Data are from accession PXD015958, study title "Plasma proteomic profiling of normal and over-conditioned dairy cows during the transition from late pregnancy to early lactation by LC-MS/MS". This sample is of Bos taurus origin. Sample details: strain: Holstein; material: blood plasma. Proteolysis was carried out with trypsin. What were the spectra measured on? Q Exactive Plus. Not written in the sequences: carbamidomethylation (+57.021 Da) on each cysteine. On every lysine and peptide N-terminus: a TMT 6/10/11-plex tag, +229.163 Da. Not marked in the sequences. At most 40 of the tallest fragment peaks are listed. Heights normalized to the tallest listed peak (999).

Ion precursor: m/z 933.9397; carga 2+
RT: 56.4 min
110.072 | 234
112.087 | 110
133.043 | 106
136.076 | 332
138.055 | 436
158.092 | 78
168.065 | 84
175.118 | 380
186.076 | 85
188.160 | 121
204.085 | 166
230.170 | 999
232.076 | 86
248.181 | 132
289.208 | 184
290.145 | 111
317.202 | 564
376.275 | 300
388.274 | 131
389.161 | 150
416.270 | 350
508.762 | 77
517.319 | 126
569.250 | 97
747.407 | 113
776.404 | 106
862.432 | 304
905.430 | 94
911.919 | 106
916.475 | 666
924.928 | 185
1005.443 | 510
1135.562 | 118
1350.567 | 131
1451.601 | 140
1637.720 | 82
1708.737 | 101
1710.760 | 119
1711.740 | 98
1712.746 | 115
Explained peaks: 175.118 -> y(1) | 569.250 -> y(4) | 1005.443 -> y(8) | 1350.567 -> y(11) | 1451.601 -> y(12) | 317.202 -> b(1) | 416.270 -> b(2) | 517.319 -> b(3) | 747.407 -> b(5) | 862.432 -> b(6) | 1135.562 -> b(9) | 158.092 -> y(1)-17 | 389.161 -> y(3)-17 | 289.208 -> a(1) | 388.274 -> a(2) | 924.928 -> parent-18^2 | 232.076 -> internal-CA | 112.087 -> immonium R-17 | 133.043 -> immonium C(cam) | 136.076 -> immonium Y | 230.170 -> cleaved tag
Best hit: SVTTEDTATYYCAR (confident, 99%)
PTMs: only the fixed ones; Molecular formula: C76[13C]4H124N19[15N]O29S; Calculated mass: 1865.8668 Da; Matched intensity: 62%; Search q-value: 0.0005; Protein match: Ig-like domain-containing protein (A0AAA9SHI3); Location: 103-116; Cleavage: one end was not made by the enzyme; Residues the ladder does not order: T4-E5, T7-T9, Y11-A13